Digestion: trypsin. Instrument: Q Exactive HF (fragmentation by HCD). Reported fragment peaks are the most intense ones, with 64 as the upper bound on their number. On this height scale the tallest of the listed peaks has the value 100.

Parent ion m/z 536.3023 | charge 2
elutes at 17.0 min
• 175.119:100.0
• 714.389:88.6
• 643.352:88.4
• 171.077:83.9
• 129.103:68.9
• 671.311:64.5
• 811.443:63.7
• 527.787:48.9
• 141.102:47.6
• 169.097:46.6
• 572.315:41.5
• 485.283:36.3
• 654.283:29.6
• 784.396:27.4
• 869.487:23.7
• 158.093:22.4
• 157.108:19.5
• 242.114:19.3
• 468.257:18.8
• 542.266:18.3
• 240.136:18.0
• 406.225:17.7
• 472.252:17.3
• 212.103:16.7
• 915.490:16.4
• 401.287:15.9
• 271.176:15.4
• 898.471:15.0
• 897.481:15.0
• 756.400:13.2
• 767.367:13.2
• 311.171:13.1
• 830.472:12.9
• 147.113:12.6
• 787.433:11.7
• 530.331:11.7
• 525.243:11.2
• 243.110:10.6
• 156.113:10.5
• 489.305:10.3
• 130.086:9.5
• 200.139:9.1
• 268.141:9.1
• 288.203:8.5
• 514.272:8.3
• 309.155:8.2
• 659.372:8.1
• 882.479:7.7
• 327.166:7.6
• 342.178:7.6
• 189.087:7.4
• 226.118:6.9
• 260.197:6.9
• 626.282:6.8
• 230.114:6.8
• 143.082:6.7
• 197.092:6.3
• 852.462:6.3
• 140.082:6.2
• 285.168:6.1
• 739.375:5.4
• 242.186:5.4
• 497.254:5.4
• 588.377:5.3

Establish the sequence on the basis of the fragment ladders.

Precursor: m/z 536.3023; charge: 2+; neutral mass: 1070.590 Da.

From a start of water plus a proton (19.018), the y ions read from the C-terminal end:
y1 175.119: +156.101 = R
y2 288.203: +113.084 = L/I
y3 401.287: +113.084 = L/I
y4 530.331: +129.044 = E
y5 659.372: +129.041 = E
y6 787.433: +128.061 = Q
y7 915.490: +128.057 = Q
Last y ion to MH+: 156.11 = R

Reading from the N-terminal end, the b series starts at a proton (1.007):
b2 285.168: +284.161 = perhaps Q + R (order unknown)
b4 542.266: +257.098 = perhaps A + W, or E + Q (order unknown)
b5 671.311: +129.045 = E
b6 784.396: +113.085 = L/I
b7 897.481: +113.085 = L/I
Gap from the last b ion to MH+ - H2O: 156.11 = R

The peptide comes out as RQQEEILR, calculated mass 1070.583 Da. The ladders do not distinguish L from I.

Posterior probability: 0.99
Identified fragments: 175.119 = y1, 671.311 = b5, 527.787 = precursor-NH3++, 654.283 = b5-NH3, 784.396 = b6, 869.487 = a7, 158.093 = y1-NH3, 157.108 = y1-H2O, 542.266 = b4, 915.490 = y7, 401.287 = y3, 271.176 = y2-NH3, 898.471 = y7-NH3, 897.481 = b7, 756.400 = a6, 767.367 = b6-NH3, 787.433 = y6, 530.331 = y4, 525.243 = b4-NH3, 268.141 = b2-NH3, 288.203 = y2, 514.272 = a4, 659.372 = y5, 285.168 = b2